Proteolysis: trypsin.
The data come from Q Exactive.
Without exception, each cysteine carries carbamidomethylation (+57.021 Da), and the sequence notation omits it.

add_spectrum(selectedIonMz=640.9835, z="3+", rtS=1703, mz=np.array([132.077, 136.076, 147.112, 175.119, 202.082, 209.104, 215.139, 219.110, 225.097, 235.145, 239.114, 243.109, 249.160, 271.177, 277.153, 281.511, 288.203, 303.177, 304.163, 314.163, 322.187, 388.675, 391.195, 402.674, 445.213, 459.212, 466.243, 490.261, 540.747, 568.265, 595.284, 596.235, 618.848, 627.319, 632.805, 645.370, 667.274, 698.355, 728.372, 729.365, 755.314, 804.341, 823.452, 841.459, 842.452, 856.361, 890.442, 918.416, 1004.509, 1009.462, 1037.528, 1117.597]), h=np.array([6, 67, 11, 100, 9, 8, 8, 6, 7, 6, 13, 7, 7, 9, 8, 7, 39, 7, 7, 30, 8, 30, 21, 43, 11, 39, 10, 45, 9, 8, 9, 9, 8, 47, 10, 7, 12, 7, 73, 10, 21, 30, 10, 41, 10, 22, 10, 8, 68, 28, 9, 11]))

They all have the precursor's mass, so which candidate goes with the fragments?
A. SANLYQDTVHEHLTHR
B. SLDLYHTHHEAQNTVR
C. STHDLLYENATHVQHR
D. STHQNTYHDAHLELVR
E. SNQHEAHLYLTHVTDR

Result: E, SNQHEAHLYLTHVTDR.

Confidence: 99%
Ions assigned: y1 175.119; y6 728.372; y8 1004.509; imm Y 136.076; y5 627.319; y4 490.261; b7^2+ 402.674; y7 841.459; b8^2+ 459.212; b7 804.341; y5^2+ 314.163; y3 391.195; int. TH 239.114; b6 667.274; y9 1117.597; y7-H2O 823.452; b9^2+ 540.747; b5 596.235; b2 202.082; int. AH 209.104; int. LY 277.153; int. AHL 322.187; int. LT 215.139; int. LY-CO 249.160; int. NQ 243.109; b4-H2O^2+ 225.097